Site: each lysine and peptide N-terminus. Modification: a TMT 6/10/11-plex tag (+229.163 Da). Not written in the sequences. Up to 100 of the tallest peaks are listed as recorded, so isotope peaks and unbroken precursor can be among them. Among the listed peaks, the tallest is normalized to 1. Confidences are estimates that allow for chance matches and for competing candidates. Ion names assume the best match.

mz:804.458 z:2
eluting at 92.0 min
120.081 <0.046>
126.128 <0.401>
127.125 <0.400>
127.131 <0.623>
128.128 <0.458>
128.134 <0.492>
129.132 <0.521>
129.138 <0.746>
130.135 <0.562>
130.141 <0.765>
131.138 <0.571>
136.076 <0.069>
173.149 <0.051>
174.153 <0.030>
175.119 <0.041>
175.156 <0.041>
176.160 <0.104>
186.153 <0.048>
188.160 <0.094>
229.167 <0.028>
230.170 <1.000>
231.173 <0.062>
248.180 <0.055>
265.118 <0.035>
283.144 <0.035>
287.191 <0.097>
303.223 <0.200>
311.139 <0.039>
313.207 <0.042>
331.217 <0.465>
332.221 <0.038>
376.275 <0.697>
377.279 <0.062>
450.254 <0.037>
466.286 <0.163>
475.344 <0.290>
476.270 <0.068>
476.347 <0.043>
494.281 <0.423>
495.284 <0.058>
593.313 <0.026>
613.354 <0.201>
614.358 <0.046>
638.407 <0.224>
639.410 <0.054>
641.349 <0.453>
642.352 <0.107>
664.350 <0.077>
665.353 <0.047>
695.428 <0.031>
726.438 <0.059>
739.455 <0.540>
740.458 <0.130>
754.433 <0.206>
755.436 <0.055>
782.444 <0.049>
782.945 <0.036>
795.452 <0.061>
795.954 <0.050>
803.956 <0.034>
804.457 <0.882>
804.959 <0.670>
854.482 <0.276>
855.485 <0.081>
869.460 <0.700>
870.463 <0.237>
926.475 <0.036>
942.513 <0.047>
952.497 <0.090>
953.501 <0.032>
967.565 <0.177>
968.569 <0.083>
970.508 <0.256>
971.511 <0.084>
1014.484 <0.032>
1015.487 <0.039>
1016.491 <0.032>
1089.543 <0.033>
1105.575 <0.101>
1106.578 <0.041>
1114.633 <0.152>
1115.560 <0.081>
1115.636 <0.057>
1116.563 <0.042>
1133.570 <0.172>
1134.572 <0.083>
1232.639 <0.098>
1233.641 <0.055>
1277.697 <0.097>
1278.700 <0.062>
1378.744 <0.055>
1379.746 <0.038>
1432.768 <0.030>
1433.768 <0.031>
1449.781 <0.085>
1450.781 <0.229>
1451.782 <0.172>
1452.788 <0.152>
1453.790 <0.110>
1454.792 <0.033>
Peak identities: y_1 376.275 | y_2 475.344 | y_3 638.407 | y_4 739.455 | y_5 854.482 | y_6 967.565 | y_7 1114.633 | y_8 1277.697 | b_1 331.217 | b_2 494.281 | b_3 641.349 | b_4 754.433 | b_5 869.460 | b_6 970.508 | b_7 1133.570 | b_8 1232.639 | b_2-H2O 476.270 | b_6-H2O 952.497 | b_7-H2O 1115.560 | a_1 303.223 | a_2 466.286 | a_3 613.354 | a_4 726.438 | a_6 942.513 | a_7 1105.575 | prec-H2O^2+ 795.452 | prec^2+ 804.457 | internal TY 265.118 | internal YF-CO 283.144 | internal YF 311.139 | immonium F 120.081 | immonium Y 136.076 | intact tag 230.170 | tag reporter 126.128 | tag reporter 127.125 | tag reporter 127.131 | tag reporter 128.128 | tag reporter 128.134 | tag reporter 129.132 | tag reporter 129.138 | tag reporter 130.135 | tag reporter 130.141 | tag reporter 131.138 | intact tag M+1 231.173 | b_1 M+1 332.221 | y_1 M+1 377.279 | y_2 M+1 476.347 | b_2 M+1 495.284 | a_3 M+1 614.358 | y_3 M+1 639.410 | b_3 M+1 642.352 | y_4 M+1 740.458 | b_4 M+1 755.436 | prec-H2O^2+ M+1 795.954 | prec^2+ M+1 804.959 | y_5 M+1 855.485 | b_5 M+1 870.463 | b_6-H2O M+1 953.501 | y_6 M+1 968.569 | b_6 M+1 971.511 | a_7 M+1 1106.578 | y_7 M+1 1115.636 | b_7-H2O M+1 1116.563 | b_7 M+1 1134.572 | b_8 M+1 1233.641 | y_8 M+1 1278.700
Interpretation: TYFLDTYVK
P(correct): 99%
PTMs: only the fixed ones | Molecular formula: C72[13C]8H120N12[15N]2O20 | Theoretical neutral mass: 1606.9012 Da | Share of listed intensity explained: 89% | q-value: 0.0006 | Protein match: RE66124p (CG13657, Q8SZQ8) | Protein's organism: Drosophila melanogaster | Precursor neutral mass: 1606.901 Da

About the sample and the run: The origin of the sample is Drosophila melanogaster. Digestion was done with trypsin. Tandem mass spectra were obtained on Orbitrap Fusion by means of HCD fragmentation.